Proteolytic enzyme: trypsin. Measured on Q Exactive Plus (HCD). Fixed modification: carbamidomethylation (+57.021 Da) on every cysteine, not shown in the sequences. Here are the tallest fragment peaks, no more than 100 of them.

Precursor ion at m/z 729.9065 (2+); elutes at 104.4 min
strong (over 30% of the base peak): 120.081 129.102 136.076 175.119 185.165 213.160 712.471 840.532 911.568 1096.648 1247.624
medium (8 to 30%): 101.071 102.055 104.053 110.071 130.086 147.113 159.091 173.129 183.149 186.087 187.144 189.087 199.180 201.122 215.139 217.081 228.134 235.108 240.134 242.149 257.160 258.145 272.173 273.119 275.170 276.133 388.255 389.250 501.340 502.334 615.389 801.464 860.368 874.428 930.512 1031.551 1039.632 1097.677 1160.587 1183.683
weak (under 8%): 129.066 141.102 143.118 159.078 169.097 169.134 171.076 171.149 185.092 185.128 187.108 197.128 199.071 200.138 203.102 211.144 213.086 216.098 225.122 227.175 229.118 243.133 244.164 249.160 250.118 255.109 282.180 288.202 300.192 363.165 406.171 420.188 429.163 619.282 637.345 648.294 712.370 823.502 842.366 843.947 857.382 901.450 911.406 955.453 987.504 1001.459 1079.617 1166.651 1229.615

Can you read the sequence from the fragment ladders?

The precursor ion (m/z 729.9065, charge 2+) has a neutral mass of 1457.798 Da.

y fragments, read from the C-terminus, starting with one water and one proton (19.018):
y1 175.119: +156.101 = R
y2 288.202: +113.083 = L/I
y3 389.250: +101.048 = T
y4 502.334: +113.084 = L/I
y6 712.471: +210.137 = a gap that could be L/I + P
y7 840.532: +128.061 = Q
y8 911.568: +71.036 = A
y9 1039.632: +128.064 = Q
y10 1096.648: +57.016 = G
y11 1183.683: +87.035 = S
Mass difference, last y ion to MH+: 275.12 = a gap that could be F + Q, or K + M(+15.99)

b series, N-terminal residue first, counted from a proton (1.007):
b? 129.066: +128.059 = a gap that could be Q, or A + G
b? 276.133: +147.067 = F
b? 363.165: +87.032 = S
b? 420.188: +57.023 = G
b? 619.282: +199.094 = a gap that could be A + Q

Result: <128.059>FSGQAQ<210.137>LTLR, incomplete where a mass is shown. Read L as L or I.

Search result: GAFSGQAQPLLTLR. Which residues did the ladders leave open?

128.059 Da is GA, whose residues add up to 128.059.
210.137 Da is PL, whose residues add up to 210.137.
Calculated mass 1457.799 Da; observed 1457.798 Da.

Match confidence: confident
Peak identities: 175.119 y1, 288.202 y2, 389.250 y3, 502.334 y4, 712.471 y6, 840.532 y7, 911.568 y8, 1039.632 y9, 1096.648 y10, 1183.683 y11, 129.066 b2, 276.133 b3, 363.165 b4, 420.188 b5, 619.282 b7, 823.502 y7-NH3, 1079.617 y10-NH3, 1166.651 y11-NH3, 101.071 a2, 255.109 internal-SGQ-H2O, 273.119 internal-SGQ, 120.081 imm(F)